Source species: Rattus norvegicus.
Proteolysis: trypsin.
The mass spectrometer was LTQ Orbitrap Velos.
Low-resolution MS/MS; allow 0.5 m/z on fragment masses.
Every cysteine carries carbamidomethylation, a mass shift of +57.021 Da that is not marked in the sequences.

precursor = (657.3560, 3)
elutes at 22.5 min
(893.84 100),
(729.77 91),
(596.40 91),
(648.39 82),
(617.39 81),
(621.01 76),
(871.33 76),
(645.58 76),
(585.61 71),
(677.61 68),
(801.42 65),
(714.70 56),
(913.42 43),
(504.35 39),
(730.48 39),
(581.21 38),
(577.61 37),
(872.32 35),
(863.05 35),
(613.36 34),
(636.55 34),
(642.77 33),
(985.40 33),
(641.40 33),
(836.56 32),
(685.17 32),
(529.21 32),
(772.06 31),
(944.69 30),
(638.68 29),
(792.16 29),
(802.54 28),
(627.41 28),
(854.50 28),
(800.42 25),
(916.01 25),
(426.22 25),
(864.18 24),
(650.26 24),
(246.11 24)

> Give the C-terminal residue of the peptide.
Arginine (R).

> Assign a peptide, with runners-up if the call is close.
LANEDKEQKLALLEEAR - 99%

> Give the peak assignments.
- 246.11: y2
- 504.35: y4
- 529.21: b9(2+)
- 585.61: b10(2+)
- 596.40: y15(3+)
- 617.39: y5
- 621.01: b11(2+)
- 650.26: y11(2+)
- 677.61: b12(2+)
- 714.70: y12(2+)
- 730.48: y6
- 772.06: y13(2+)
- 800.42: b7
- 801.42: y7
- 802.54: y7 M+1
- 836.56: y14(2+)
- 863.05: b15(2+)
- 893.84: y15(2+)

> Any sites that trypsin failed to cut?
The number of missed sites is 2: after K6 and K9.